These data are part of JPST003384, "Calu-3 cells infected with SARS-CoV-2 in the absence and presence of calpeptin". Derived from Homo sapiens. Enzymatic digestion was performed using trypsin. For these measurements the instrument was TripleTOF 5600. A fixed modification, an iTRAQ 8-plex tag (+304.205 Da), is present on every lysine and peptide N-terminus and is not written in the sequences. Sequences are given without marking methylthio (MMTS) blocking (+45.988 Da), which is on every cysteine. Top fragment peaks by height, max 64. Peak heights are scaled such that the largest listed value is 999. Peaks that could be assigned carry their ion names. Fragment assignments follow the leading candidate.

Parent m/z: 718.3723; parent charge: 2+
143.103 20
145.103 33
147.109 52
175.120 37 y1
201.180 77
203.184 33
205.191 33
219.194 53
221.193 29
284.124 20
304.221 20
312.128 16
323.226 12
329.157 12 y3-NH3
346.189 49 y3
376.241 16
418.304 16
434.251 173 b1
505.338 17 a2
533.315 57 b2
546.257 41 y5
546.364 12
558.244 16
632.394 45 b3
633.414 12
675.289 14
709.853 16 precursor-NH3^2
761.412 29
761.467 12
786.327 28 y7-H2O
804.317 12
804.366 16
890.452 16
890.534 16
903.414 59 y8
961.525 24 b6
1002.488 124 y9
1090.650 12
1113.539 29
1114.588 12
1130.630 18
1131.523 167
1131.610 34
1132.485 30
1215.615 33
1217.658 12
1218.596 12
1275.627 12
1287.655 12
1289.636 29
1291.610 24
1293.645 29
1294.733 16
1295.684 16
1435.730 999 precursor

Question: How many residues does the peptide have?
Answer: The peptide is 10 residues long.

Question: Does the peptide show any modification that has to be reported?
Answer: No, none to report.

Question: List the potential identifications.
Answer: EVVEEAENGR (99%)

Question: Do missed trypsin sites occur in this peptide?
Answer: Count: 0.